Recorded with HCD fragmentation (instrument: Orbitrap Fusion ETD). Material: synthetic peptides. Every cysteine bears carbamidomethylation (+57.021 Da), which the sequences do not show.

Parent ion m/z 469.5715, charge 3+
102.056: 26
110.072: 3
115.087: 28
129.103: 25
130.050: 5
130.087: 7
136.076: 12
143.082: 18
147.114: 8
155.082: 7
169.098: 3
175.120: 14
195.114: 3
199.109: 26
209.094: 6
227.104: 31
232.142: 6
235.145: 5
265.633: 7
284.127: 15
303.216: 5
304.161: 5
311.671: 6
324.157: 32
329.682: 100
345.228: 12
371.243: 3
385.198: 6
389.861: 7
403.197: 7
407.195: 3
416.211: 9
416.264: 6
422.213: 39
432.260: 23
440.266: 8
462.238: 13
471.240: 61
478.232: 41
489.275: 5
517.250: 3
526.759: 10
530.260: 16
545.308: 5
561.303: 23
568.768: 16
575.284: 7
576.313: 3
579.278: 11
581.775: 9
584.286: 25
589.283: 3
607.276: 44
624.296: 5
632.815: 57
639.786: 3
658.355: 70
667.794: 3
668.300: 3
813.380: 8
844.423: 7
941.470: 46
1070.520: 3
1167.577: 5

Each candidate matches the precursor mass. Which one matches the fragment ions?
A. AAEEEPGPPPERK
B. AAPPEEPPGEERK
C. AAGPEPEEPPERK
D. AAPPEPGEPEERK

The answer is D. For the b and y ions, the match counts are 5 for A, 11 for B, 5 for C and 14 for D.

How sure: 0.99
Annotation: E immonium at 102.056, a2 at 115.087, y1-H2O at 129.103, y1-NH3 at 130.087, b2 at 143.082, y1 at 147.114, int PG at 155.082, int AP at 169.098, int PP at 195.114, int PE-CO at 199.109, int PE-H2O at 209.094, int PE at 227.104, int EPG at 284.127, y2 at 303.216, int PPE at 324.157, y5²⁺ at 329.682, y6-H2O²⁺ at 385.198, y10³⁺ at 389.861, y11³⁺ at 422.213, y3 at 432.260, y8-H2O²⁺ at 462.238, y8²⁺ at 471.240, int PPEPG at 478.232, y9-H2O²⁺ at 526.759, y4 at 561.303, y10-H2O²⁺ at 575.284, y10²⁺ at 584.286, int PPEPGE at 607.276, y11²⁺ at 632.815, y5 at 658.355, y7 at 844.423, y8 at 941.470, y9 at 1070.520, y10 at 1167.577